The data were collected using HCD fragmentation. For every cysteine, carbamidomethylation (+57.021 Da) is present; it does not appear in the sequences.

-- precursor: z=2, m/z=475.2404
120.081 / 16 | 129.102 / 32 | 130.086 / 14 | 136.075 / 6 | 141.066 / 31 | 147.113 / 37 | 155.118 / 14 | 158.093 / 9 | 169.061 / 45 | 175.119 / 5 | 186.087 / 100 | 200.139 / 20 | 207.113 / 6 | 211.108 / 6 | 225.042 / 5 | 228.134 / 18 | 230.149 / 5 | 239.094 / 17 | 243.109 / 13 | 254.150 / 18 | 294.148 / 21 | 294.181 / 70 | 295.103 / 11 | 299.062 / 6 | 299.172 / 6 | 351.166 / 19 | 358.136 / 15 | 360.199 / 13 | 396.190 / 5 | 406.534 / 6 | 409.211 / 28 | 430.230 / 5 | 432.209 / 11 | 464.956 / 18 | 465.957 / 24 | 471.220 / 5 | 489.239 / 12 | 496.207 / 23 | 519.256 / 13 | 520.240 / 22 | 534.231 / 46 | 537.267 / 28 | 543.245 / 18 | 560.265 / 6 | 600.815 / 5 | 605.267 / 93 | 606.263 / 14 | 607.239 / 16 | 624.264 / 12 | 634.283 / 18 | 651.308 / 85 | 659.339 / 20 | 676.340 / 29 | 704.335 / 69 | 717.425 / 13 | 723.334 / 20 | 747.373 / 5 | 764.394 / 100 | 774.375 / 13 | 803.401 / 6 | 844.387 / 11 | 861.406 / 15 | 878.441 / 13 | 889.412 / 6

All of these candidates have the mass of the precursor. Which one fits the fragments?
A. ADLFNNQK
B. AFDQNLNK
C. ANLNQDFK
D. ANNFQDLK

The answer is C, ANLNQDFK.

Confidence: 99%
Fragment matches: 120.081 (immonium F); 129.102 (y1-H2O); 130.086 (y1-NH3); 147.113 (y1); 158.093 (a2); 169.061 (b2-NH3); 186.087 (b2); 200.139 (internal NL-CO); 228.134 (internal NL); 243.109 (internal NQ); 294.181 (y2); 299.172 (b3); 358.136 (internal NQD); 396.190 (b4-NH3); 409.211 (y3); 471.220 (internal LNQD); 519.256 (y4-H2O); 520.240 (y4-NH3); 537.267 (y4); 634.283 (y5-NH3); 651.308 (y5); 747.373 (y6-NH3); 764.394 (y6); 861.406 (y7-NH3); 878.441 (y7)